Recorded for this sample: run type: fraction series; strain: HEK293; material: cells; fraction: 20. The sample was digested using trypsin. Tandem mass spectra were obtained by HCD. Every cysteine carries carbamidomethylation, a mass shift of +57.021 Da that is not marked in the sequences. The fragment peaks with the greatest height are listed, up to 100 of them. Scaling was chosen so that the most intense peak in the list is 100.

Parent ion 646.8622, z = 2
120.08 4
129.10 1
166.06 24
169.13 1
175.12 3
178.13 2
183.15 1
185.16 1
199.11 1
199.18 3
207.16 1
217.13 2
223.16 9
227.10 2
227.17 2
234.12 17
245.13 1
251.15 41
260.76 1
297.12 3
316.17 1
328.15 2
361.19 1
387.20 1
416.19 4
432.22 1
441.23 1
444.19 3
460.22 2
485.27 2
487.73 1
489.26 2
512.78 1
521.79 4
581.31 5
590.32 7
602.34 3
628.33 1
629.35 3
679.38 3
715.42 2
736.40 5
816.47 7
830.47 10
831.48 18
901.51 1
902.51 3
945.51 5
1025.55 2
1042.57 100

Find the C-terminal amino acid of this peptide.
Arginine, symbol R.

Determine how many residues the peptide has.
The peptide has 11 residues.

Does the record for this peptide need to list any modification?
Modified: yes (deamidation on Q4).

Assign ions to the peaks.
175.12 (y1 +R), 489.26 (y4 +AGW), 602.34 (y5 +I), 715.42 (y6 +I), 816.47 (y7 +T), 945.51 (y8 +Q[+0.9840]), 1042.57 (y9 +P), 521.79 (y9(2+)), 590.32 (y10(2+) +H), 251.15 (b2 +IH), 512.78 (y9-H2O(2+)), 581.31 (y10-H2O(2+)), 460.22 (b4-NH3), 223.16 (a2), 199.11 (int(PQ[+0.9840]-CO)), 199.18 (int(II-CO)), 227.10 (int(PQ[+0.9840])), 227.17 (int(II)), 328.15 (int(PQ[+0.9840]T)), 441.23 (int(PQ[+0.9840]TI))

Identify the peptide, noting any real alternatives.
- IHPQ[+0.9840]TIIAGWR [99%]

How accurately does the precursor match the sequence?
Referenced to the computed m/z of 646.8591, the error is +4.7 ppm.

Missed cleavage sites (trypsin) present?
Missed cleavages: none.